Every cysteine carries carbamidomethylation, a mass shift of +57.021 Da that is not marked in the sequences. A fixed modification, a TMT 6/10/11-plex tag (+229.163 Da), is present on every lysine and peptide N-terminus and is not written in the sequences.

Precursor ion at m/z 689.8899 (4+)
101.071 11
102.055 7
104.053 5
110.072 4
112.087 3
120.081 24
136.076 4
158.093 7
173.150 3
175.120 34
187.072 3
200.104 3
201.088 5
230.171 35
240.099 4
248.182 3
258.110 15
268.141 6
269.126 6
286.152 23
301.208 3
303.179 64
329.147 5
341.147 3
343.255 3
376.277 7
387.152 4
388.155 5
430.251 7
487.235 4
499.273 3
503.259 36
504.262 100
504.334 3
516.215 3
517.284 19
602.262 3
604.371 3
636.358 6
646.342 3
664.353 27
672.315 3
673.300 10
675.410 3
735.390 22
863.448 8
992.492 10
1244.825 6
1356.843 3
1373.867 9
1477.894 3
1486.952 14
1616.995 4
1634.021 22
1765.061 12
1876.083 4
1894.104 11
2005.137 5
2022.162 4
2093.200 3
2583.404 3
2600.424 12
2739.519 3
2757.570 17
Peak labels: y1 +R (175.120), y6 (1244.825), y7 +E (1373.867), y8 +I (1486.952), y9 +F (1634.021), y10 +M (1765.061), y11 +E (1894.104), y12 +Q (2022.162), y13 +A (2093.200), b1 +A (301.208), b2 +E (430.251), b3 +S (517.284), b4 +F (664.353), b5 +A (735.390), b6 +Q (863.448), b7 +E (992.492), y1-17 (158.093), y7-17 (1356.843), y9-17 (1616.995), y11-18 (1876.083), y12-17 (2005.137), b3-18 (499.273), b4-18 (646.342), a4 (636.358), AQE internal (329.147), imm. Q (101.071), imm. E (102.055), imm. M (104.053), imm. R-17 (112.087), imm. F (120.081), whole tag (230.171)
Peptide: AESFAQEMFIEQNKLKR 0.99
Theoretical neutral mass: 2755.5300 Da
Intensity explained: 48%
Source protein: Shootin-1 (SHTN1, A0MZ66)
Species: Homo sapiens

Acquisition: The sample derives from Homo sapiens. Human iPSC-derived alveolar epithelial type 2 cells (iAEC2s) engineered with a doxycycline-inducible oncogenic KRAS G12D cassette were used to model the earliest events of lung adenocarcinoma initiation. Dox-exposed and vehicle-exposed cells were compared by TMT-labelled deep proteomics and phosphoproteomics; all eight samples were pooled in one TMT set, so every run holds both conditions. Conditions of this sample: strain: iPSC line with NKX2-1 GFP and SFTPC tdTomato reporters; material: iPSC-derived alveolar epithelial type 2 cells; genotype: doxycycline-inducible KRAS G12D in AAVS1; extract: whole proteome; tmt mix: doxycycline vs vehicle. Enzyme: trypsin. The spectra were recorded on Q Exactive HF-X. Note that fragments of known charge are reported as if singly charged.